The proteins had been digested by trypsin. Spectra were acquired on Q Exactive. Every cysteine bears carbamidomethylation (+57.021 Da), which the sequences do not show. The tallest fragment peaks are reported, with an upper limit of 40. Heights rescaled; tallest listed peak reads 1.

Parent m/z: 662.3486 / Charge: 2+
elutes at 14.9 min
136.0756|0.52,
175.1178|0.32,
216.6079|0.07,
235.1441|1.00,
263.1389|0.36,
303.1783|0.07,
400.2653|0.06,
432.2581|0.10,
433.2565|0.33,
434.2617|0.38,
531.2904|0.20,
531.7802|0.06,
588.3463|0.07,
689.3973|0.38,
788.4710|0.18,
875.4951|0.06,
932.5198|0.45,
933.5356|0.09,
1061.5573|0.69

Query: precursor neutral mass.
With 1.00728 as the proton mass, (m/z − 1.00728) × 2 = 1322.683 Da.

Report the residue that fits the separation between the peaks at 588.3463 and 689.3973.
For a gap of 101.0510, the match is threonine (T), with residue mass 101.0477.

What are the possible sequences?
YVEGSVTTSPKR, probability 99%

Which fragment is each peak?
136.0756 is immonium Y | 175.1178 is y1 | 235.1441 is a2 | 263.1389 is b2 | 400.2653 is y3 | 531.2904 is y10^2 | 588.3463 is y5 | 689.3973 is y6 | 788.4710 is y7 | 875.4951 is y8 | 932.5198 is y9 | 1061.5573 is y10

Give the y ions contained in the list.
y1, y3, y5, y6, y7, y8, y9 and y10.

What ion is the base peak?
The identity of the m/z 235.1441 peak is a2: the first 2 residues (YV), charge 1+, minus CO.

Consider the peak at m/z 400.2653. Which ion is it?
The identity of the m/z 400.2653 peak is y3: the last 3 residues (PKR), charge 1+.

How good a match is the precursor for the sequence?
With a calculated m/z of 662.3488, the error comes to -0.3 ppm.